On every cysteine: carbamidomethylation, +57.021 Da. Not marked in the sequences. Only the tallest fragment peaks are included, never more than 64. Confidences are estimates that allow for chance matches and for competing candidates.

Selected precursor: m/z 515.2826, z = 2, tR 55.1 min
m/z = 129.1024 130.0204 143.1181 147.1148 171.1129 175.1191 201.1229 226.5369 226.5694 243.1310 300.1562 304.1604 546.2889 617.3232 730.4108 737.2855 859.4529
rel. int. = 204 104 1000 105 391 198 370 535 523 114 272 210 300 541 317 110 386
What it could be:
1) GIELALEER	0.99
Formula: C44H76N12O16; Calculated mass: 1028.5502 Da; Error: +0.4 ppm; Matched intensity: 64%; Protein match: Amino acid/amide ABC transporter substrate-binding protein, HAAT family (SAMN02745226_01630, A0A1M7T6Y7); Protein positions: 45-53; Precursor neutral mass: 1028.551 Da
Interpreted peaks: a2 = 143.1181, y5 = 617.3232, b2 = 171.1129, y7 = 859.4529, y6 = 730.4108, y4 = 546.2889, b3 = 300.1562, y2 = 304.1604, y1 = 175.1191

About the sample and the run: The material is from Fervidobacterium gondwanense DSM 13020. Experimental condition: strain: DSM 13020; genome: CP126501. Digest: trypsin. Data were collected on Orbitrap Exploris 480.